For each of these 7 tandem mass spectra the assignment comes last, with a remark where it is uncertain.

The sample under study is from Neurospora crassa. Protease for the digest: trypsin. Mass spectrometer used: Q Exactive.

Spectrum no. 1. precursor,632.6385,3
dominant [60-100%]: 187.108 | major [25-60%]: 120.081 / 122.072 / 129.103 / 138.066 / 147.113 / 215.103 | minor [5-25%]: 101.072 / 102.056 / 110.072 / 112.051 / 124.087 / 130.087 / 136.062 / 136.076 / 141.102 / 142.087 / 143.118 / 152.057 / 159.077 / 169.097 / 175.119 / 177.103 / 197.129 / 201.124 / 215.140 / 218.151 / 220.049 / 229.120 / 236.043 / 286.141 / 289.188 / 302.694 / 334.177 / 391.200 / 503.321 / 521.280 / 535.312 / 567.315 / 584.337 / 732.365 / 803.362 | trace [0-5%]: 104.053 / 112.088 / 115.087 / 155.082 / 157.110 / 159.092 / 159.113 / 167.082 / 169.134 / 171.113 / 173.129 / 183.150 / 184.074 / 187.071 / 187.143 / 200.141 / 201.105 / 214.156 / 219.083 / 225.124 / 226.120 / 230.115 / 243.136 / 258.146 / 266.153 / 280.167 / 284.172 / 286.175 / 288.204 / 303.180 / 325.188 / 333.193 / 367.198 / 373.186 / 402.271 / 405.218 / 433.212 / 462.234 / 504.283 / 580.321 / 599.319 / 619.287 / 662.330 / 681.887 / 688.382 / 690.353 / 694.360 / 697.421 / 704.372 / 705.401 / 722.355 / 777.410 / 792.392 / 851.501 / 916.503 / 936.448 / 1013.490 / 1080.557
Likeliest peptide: unassigned

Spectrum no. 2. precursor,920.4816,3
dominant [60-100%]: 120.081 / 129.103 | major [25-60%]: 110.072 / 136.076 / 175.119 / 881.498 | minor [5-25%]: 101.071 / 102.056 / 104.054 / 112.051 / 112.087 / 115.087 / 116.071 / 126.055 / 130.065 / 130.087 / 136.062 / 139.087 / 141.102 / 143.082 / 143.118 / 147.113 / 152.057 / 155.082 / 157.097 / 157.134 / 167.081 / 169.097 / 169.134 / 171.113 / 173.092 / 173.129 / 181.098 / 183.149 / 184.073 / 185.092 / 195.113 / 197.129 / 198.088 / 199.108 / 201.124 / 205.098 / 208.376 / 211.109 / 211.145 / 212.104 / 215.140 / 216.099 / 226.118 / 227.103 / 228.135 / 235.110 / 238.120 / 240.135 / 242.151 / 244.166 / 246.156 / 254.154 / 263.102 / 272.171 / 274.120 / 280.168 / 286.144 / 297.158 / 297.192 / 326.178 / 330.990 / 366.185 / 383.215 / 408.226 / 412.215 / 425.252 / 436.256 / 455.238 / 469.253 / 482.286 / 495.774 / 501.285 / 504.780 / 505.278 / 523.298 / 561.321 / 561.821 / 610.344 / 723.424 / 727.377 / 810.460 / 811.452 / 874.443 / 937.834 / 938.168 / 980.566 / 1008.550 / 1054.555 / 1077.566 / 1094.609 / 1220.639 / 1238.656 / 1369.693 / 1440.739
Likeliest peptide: KQS[Phospho]VPSINTALVAMGSNVASIGAVHAR via the M+1 peak
Probability correct: 0.60
Runners-up: KQSVPS[Phospho]INTALVAMGSNVASIGAVHAR via the M+1 peak (0.20); KQSVPSINT[Phospho]ALVAMGSNVASIGAVHAR via the M+1 peak (0.10)
Localization is not certain.
Fragment ions (first sequence): 175.119 (y1); 246.156 (y2); 383.215 (y3); 482.286 (y4); 610.344 (y6); 723.424 (y7); 810.460 (y8); 881.498 (y9); 980.566 (y10); 1094.609 (y11); 1238.656 (y13); 1369.693 (y14); 1440.739 (y15); 366.185 (y3-NH3); 297.158 (y6-NH3^2); 1220.639 (y13-H2O); 240.135 (b2-NH3); 120.081 (b2-H2O^2); 425.252 (b4-H3PO4); 1008.550 (b10-H3PO4); 504.780 (b10-H3PO4^2); 561.321 (b11-H3PO4^2); 1054.555 (b22-H3PO4^2); 228.135 (int GAV); 242.151 (int IGA); 101.071 (imm Q); 104.054 (imm M); 110.072 (imm H); 112.087 (imm R-NH3); 505.278 (b10-H3PO4^2 isotope); 561.821 (b11-H3PO4^2 isotope)

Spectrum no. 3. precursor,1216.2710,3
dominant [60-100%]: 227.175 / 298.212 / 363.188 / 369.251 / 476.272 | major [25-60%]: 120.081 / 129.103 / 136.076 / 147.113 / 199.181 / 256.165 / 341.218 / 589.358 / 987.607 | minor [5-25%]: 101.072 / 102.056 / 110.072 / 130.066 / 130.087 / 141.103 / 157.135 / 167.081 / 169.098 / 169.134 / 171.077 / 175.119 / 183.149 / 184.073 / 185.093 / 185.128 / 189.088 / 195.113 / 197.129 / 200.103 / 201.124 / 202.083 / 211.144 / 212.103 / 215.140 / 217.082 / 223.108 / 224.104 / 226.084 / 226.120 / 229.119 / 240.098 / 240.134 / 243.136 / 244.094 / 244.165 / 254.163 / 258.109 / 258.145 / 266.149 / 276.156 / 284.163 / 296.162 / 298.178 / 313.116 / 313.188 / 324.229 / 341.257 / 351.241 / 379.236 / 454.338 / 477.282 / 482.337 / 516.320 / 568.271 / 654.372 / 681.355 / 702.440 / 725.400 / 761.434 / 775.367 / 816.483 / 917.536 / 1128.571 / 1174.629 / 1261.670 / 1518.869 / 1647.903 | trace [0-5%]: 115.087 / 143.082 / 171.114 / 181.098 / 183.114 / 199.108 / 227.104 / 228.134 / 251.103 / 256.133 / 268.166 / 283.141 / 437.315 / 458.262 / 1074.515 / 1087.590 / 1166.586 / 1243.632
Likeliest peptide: LLAAIFTTRPTSFVENSSTSYSSS[Phospho]TTNLLLSEK via the M+1 peak
Probability correct: 0.40
Runners-up: LLAAIFTTRPTSFVENSSTSYSS[Phospho]STTNLLLSEK via the M+1 peak (0.20); LLAAIFTTRPTSFVENSSTSYSSST[Phospho]TNLLLSEK via the M+1 peak (0.15); LLAAIFTTRPTSFVENSSTSYS[Phospho]SSTTNLLLSEK via the M+1 peak (0.10)
Localization is not certain.
Fragment ions (first sequence): 147.113 (y1); 276.156 (y2); 363.188 (y3); 476.272 (y4); 589.358 (y5); 702.440 (y6); 816.483 (y7); 917.536 (y8); 227.175 (b2); 298.212 (b3); 369.251 (b4); 482.337 (b5); 987.607 (b9); 1518.869 (b14); 1647.903 (b15); 129.103 (y1-H2O); 130.087 (y1-NH3); 258.145 (y2-H2O); 130.066 (y2-NH3^2); 458.262 (y4-H2O); 1087.590 (y10-H3PO4); 1174.629 (y11-H3PO4); 1261.670 (y12-H3PO4); 351.241 (b4-H2O); 199.181 (a2); 341.257 (a4); 454.338 (a5); 115.087 (int AA-CO); 143.082 (int AA); 157.135 (int LA-CO); 171.077 (int TS-H2O); 171.114 (int PT-CO); 181.098 (int PT-H2O); 183.114 (int LS-H2O); 184.073 (int NS-H2O); 185.128 (int LA); 189.088 (int TS); 199.108 (int PT); 201.124 (int LS); 202.083 (int NS); 217.082 (int SE); 223.108 (int SY-CO); 226.084 (int EN-H2O); 228.134 (int NL); 229.119 (int VE); 244.094 (int EN); 251.103 (int SY); 254.163 (int RP); 256.165 (int LAA); 341.218 (int NLL); 102.056 (imm E); 120.081 (imm F); 136.076 (imm Y)

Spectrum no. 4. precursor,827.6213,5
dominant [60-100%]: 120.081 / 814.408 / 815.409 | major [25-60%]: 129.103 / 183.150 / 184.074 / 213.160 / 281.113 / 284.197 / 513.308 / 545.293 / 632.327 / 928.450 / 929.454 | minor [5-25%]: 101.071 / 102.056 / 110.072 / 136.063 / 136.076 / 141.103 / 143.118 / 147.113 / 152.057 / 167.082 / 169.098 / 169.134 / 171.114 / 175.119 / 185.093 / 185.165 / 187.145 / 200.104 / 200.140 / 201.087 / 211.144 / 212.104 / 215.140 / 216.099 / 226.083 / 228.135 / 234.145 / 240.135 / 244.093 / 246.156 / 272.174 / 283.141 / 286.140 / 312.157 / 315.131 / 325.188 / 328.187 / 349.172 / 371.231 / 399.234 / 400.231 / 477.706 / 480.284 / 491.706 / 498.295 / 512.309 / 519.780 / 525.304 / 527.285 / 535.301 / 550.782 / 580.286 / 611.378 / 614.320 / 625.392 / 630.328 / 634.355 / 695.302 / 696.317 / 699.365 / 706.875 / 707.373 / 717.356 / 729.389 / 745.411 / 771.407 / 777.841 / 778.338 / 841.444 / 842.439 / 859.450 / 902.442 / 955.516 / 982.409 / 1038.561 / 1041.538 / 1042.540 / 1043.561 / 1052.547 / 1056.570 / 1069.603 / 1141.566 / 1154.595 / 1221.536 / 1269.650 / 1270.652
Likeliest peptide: KLEAATNNLTLNEAQTLPPSPHETGVVAS[Phospho]PINISPVDSK via the M+1 peak
Probability correct: 0.45
Runners-up: KLEAATNNLTLNEAQTLPPS[Phospho]PHETGVVASPINISPVDSK via the M+1 peak (0.25); KLEAATNNLTLNEAQT[Phospho]LPPSPHETGVVASPINISPVDSK via the M+1 peak (0.15)
Localization is not certain.
Fragment ions (first sequence): 147.113 (y1); 234.145 (y2); 349.172 (y3); 545.293 (y5); 632.327 (y6); 745.411 (y7); 859.450 (y8); 1069.603 (y10); 535.301 (y10^2); 371.231 (b3); 513.308 (b5); 842.439 (b8); 955.516 (b9); 1056.570 (b10); 706.875 (b13^2); 129.103 (y1-H2O); 527.285 (y5-H2O); 614.320 (y6-H2O); 841.444 (y8-H2O); 1038.561 (b10-H2O); 519.780 (b10-H2O^2); 312.157 (int PVD); 315.131 (int NEA); 325.188 (int PIN); 525.304 (int PINIS); 101.071 (imm Q); 102.056 (imm E); 110.072 (imm H); 707.373 (b13^2 isotope)

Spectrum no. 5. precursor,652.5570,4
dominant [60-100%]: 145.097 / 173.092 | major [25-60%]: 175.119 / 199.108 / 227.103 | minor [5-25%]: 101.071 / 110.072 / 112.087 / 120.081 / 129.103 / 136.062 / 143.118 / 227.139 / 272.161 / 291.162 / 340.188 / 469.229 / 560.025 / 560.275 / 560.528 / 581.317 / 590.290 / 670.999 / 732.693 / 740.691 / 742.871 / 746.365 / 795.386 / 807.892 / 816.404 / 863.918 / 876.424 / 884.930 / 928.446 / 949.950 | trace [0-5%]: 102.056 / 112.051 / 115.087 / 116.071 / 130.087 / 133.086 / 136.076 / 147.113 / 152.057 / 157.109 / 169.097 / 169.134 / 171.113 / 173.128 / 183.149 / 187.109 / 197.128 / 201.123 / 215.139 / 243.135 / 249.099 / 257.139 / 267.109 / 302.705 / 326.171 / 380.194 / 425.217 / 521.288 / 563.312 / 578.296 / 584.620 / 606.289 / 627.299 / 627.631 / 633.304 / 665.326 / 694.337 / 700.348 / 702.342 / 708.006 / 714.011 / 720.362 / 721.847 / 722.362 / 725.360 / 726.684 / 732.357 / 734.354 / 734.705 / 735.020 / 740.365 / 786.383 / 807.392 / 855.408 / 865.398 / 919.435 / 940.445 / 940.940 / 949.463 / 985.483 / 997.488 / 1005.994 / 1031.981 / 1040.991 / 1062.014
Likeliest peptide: TAVPEIEHFS[Phospho]ISRESFDSYRR via the M+1 peak
Probability correct: 0.40
Runners-up: TAVPEIEHFSISRES[Phospho]FDSYRR via the M+1 peak (0.25); TAVPEIEHFSIS[Phospho]RESFDSYRR via the M+1 peak (0.25)
Localization is not certain.
Fragment ions (first sequence): 175.119 (y1); 581.317 (y4); 291.162 (y4^2); 865.398 (y13^2); 173.092 (b2); 272.161 (b3); 157.109 (y1-H2O); 563.312 (y4-H2O); 742.871 (y12-H3PO4^2); 816.404 (y13-H3PO4^2); 884.930 (y14-H3PO4^2); 1005.994 (y16-H3PO4^2); 145.097 (a2); 143.118 (int AV-CO); 169.134 (int VP-CO); 171.113 (int AV); 173.128 (int IS-CO); 197.128 (int VP); 199.108 (int PE-CO); 201.123 (int IS); 215.139 (int EI-CO); 227.103 (int PE); 243.135 (int EI); 249.099 (int EH-H2O); 267.109 (int EH); 326.171 (int VPE); 340.188 (int PEI); 380.194 (int IEH); 469.229 (int PEIE); 606.289 (int PEIEH); 102.056 (imm E); 110.072 (imm H); 112.087 (imm R-NH3); 120.081 (imm F); 136.076 (imm Y)

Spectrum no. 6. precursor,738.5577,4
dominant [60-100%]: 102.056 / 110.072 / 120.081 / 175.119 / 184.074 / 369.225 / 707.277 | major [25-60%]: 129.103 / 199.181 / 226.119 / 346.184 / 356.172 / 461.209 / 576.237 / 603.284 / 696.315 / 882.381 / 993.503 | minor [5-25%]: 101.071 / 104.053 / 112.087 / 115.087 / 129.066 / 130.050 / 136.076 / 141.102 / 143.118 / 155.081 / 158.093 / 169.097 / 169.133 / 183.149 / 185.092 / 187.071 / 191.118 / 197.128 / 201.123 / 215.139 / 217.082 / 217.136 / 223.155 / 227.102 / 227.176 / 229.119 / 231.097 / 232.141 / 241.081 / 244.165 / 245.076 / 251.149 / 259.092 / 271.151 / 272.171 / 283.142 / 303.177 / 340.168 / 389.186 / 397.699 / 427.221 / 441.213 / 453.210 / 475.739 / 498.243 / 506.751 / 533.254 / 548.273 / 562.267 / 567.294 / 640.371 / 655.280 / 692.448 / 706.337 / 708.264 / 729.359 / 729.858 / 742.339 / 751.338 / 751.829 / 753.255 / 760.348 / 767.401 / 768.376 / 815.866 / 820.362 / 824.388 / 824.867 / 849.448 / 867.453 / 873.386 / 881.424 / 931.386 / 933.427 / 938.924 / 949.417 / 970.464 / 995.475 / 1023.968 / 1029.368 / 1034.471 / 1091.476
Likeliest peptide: NRS[Phospho]EADFEKLEAESGEEEIMDDNGR via the M+1 peak
Probability correct: 0.95
Chemical formula: C115H181N34O53PS | Share of listed intensity explained: 26% | Cleavages seen: 10 of 24
Fragment ions: 175.119 (y1); 232.141 (y2); 346.184 (y3); 461.209 (y4); 576.237 (y5); 707.277 (y6); 820.362 (y7); 271.151 (b2); 753.255 (b6); 1029.368 (b8); 158.093 (y1-NH3); 655.280 (b6-H3PO4); 931.386 (b8-H3PO4); 102.056 (imm E); 104.053 (imm M); 112.087 (imm R-NH3); 120.081 (imm F)

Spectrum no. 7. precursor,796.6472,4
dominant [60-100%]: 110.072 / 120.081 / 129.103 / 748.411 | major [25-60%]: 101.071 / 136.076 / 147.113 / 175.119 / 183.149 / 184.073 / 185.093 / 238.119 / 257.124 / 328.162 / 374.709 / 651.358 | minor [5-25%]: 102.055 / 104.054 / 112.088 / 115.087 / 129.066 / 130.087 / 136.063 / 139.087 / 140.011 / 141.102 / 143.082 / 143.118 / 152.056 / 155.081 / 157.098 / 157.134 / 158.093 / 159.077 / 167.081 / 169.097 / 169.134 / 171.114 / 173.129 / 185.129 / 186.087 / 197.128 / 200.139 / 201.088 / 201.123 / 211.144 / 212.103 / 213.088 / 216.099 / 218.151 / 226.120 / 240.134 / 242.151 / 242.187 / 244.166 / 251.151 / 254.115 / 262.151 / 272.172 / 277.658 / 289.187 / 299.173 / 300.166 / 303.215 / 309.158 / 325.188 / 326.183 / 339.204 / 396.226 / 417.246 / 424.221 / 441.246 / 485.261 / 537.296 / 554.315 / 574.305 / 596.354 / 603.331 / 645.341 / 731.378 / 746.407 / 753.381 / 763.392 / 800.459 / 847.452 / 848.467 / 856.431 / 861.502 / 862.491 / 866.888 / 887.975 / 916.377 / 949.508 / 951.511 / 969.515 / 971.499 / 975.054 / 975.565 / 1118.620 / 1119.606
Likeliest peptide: SPSPAAELDVTEIQHLHS[Phospho]SQILPPHIER via the M+2 peak
Probability correct: 0.30
Runners-up: SPS[Phospho]PAAELDVTEIQHLHSSQILPPHIER via the M+2 peak (0.20); SPSPAAELDVTEIQHLHSS[Phospho]QILPPHIER via the M+2 peak (0.15); SPSPAAELDVT[Phospho]EIQHLHSSQILPPHIER via the M+2 peak (0.10)
Localization is not certain.
Fragment ions (first sequence): 175.119 (y1); 417.246 (y3); 277.658 (y4^2); 651.358 (y5); 326.183 (y5^2); 748.411 (y6); 374.709 (y6^2); 861.502 (y7); 185.093 (b2); 753.381 (b8); 158.093 (y1-NH3); 731.378 (y6-NH3); 167.081 (b2-H2O); 254.115 (b3-H2O); 157.098 (a2); 240.134 (int PAA); 424.221 (int PSPAA); 101.071 (imm Q); 102.055 (imm E); 110.072 (imm H); 112.088 (imm R-NH3)